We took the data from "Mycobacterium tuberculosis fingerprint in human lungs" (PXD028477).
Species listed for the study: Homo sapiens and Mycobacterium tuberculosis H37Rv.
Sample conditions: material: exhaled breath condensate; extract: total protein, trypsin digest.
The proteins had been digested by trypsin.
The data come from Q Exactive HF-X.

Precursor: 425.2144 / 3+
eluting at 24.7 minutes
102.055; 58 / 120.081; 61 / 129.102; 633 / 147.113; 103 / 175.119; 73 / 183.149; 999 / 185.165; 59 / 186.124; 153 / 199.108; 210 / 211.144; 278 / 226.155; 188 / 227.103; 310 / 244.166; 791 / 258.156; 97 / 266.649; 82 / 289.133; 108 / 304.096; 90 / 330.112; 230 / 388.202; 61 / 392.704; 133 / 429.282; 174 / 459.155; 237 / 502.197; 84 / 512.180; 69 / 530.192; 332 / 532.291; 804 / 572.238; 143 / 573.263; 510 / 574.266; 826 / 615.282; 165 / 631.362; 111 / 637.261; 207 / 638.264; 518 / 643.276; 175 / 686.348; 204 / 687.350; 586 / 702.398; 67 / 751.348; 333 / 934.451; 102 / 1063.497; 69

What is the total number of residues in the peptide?
12 residues.

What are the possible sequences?
LPECEAVCGKPK (0.99)

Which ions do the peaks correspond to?
y1 147.11
y2 244.17
y4 429.28
y5 532.29
y5++ 266.65
y6 631.36
y7 702.40
y9 934.45
y10 1063.50
b2 211.14
b5 572.24
b6 643.28
y1-H2O 129.10
y2-H2O 226.16
a2 183.15
a6 615.28
internal-CGK 289.13
internal-CEA 304.10
internal-PEC 330.11
internal-VCGK 388.20
internal-PECE 459.16
internal-PECEA 530.19
Imm-E 102.06

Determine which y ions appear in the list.
y1, y2, y4, y5, y6, y7, y9 and y10.

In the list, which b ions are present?
b2, b5 and b6.